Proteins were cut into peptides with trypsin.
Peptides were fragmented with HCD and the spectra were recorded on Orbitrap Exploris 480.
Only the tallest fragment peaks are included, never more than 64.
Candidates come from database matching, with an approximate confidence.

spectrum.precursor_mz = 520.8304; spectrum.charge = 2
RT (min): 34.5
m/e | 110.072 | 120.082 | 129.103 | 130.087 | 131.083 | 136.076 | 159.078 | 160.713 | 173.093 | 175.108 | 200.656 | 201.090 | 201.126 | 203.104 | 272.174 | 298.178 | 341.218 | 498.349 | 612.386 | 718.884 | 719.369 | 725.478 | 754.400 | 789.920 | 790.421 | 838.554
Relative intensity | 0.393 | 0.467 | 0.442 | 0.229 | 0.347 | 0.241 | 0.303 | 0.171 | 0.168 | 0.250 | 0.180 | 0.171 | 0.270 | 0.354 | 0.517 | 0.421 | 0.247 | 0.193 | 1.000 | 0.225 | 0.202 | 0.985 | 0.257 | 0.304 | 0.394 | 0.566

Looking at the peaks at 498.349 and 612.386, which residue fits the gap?
The residue matching the gap of 114.037 is asparagine (N), residue mass 114.043.

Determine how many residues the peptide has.
Number of residues: 9.

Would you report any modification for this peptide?
No, none.

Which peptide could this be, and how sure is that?
1. TTLLNLIPR [99%]

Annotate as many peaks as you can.
y2 272.17
y4 498.35
y5 612.39
y6 725.48
y7 838.55
b2 203.10
b3-18 298.18
a2 175.11
LLN internal 341.22